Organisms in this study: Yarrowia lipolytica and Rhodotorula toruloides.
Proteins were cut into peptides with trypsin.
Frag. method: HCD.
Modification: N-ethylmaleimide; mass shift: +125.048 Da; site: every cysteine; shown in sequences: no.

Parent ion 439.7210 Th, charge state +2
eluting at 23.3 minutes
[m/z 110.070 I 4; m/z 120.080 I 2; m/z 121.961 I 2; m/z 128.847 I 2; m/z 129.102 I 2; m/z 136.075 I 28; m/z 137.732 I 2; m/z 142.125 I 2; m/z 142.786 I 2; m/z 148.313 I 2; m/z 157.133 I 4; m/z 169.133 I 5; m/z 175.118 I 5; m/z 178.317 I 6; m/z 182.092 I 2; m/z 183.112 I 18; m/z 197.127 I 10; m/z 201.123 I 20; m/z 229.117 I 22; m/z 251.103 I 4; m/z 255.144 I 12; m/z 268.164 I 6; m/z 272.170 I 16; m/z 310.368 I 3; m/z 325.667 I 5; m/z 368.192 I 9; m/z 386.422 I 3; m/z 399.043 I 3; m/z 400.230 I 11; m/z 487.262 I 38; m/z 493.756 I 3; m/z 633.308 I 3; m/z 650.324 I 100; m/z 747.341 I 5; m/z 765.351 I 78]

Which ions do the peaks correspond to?
y1 +R = 175.118 | y2 +P = 272.170 | y3 +Q = 400.230 | y4 +S = 487.262 | y5 +Y = 650.324 | y5^2 = 325.667 | y6 +D = 765.351 | b2 +LD = 229.117 | y2-NH3 = 255.144 | y5-NH3 = 633.308 | y6-H2O = 747.341 | a2 = 201.123 | internal YS = 251.103 | imm. Y = 136.075

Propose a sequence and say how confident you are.
LDYSQPR
Reliability: confident

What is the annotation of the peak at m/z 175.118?
m/z 175.118 is labelled y1, which refers to the last residue (R), charge 1+.

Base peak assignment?
For m/z 650.324, the assignment is y5: the last 5 residues (YSQPR), charge 1+.

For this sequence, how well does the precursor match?
That is an error of -2.2 ppm, since the calculated m/z is 439.7220.